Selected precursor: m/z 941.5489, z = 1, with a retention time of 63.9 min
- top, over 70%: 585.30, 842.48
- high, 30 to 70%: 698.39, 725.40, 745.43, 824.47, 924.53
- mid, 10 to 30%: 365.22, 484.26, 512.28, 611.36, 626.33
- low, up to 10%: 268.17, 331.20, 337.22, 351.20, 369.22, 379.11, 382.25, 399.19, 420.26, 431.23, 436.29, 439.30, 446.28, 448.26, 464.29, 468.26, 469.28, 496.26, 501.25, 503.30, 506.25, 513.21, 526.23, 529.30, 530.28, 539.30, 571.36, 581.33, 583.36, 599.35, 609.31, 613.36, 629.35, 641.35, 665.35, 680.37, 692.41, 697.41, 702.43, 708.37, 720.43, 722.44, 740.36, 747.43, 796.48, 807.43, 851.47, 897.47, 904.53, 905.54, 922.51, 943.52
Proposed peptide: VPPGLFNVV
ID confidence: 99%
Alternatives: n/a
PTMs: none
Chemical formula: C46H72N10O11
Calculated monoisotopic mass: 940.5382 Da
Mass error: +3.6 ppm
Backbone bonds with an ion: 7 of 8
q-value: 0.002
Peak labels:
- y8, 842.48
- b8, 824.47
- b7, 725.40
- parent-17, 924.53
- y7, 745.43
- internal-PPGL, 365.22
- internal-PPGLF, 512.28
- b6, 611.36
- internal-PPGLFN, 626.33
- b5, 464.29
- b7-17, 708.37
- a7, 697.41
- a6, 583.36
- a5, 436.29
- b4, 351.20
- a8, 796.48
- b5-18, 446.28
- y3, 331.20
- internal-PGL, 268.17

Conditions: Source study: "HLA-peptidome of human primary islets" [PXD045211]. The sample was taken from Homo sapiens. Protease digestion: not performed. Mass spectrometer: timsTOF SCP.